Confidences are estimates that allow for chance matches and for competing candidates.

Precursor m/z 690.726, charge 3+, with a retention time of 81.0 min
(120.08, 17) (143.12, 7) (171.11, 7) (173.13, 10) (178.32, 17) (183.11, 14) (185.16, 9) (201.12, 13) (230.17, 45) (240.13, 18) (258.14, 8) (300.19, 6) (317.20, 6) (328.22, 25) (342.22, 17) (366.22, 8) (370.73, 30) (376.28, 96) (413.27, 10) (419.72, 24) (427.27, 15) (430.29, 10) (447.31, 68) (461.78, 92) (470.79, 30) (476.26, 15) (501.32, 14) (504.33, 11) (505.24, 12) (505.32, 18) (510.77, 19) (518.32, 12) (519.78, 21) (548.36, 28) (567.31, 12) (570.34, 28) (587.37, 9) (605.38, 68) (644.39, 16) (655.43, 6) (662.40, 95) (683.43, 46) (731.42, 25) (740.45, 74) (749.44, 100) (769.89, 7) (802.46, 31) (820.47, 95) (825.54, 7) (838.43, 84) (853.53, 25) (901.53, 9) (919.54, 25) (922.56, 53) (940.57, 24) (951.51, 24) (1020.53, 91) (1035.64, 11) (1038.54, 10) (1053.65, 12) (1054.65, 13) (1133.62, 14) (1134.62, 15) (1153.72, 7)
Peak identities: y1 +K[TMT6plex] = 376.28; y2 +A = 447.31; y3 +T = 548.36; y4 +G = 605.38; y5 +G = 662.40; y6 +S = 749.44; y7 +A = 820.47; y8 +V = 919.54; b1 +[TMT6plex]-S = 317.20; b2 +L = 430.29; b3 +A = 501.32; b6 +S[Phospho]LG = 838.43; b7 +L = 951.51; b8 +S = 1038.54; y4-H2O = 587.37; y5-H2O = 644.39; y6-H2O = 731.42; y6-H2O 2+ = 366.22; y7-H2O = 802.46; y8-H2O = 901.53; b4-H3PO4 = 570.34; b5-H3PO4 = 683.43; b6-H3PO4 = 740.45; b7-H3PO4 = 853.53; b8-H3PO4 = 940.57; b8-H2O = 1020.53; b9-H3PO4 = 1053.65; b9-H2O = 1133.62; int. LG-CO = 143.12; int. LG = 171.11; int. LS-CO = 173.13; int. LS-H2O = 183.11; int. LS = 201.12; int. GLS-H2O = 240.13; int. GLS = 258.14; int. SLV = 300.19; int. LSLV = 413.27; whole tag = 230.17; b9-H3PO4 isotope = 1054.65; b9-H2O isotope = 1134.62
Ranked matches:
- [TMT6plex]-SLAS[Phospho]LGLSLVASGGTAK[TMT6plex] | 0.99
Modified residues: a TMT 6/10/11-plex tag on the N-terminus, phosphorylation on S4 and a TMT 6/10/11-plex tag on K17
Chemical formula: C82[13C]8H159N20[15N]2O30P
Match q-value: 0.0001
Source protein: Bifunctional purine biosynthesis protein ATIC (Atic, Q9CWJ9)
Observed mass: 2069.156 Da

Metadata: The specimen is from Mus musculus. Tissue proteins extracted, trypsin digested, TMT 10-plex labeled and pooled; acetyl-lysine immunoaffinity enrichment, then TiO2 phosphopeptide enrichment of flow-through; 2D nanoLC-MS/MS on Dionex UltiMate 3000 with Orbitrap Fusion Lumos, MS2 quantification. Experimental condition: strain: C57BL/6J; material: quadriceps muscle; extract: TiO2 phosphopeptide enrichment (acetyl-lysine flow-through); sex: male; mixed groups: young, aged, aged + Corylin, pooled reference. Digested with trypsin. Instrument = Orbitrap Fusion Lumos.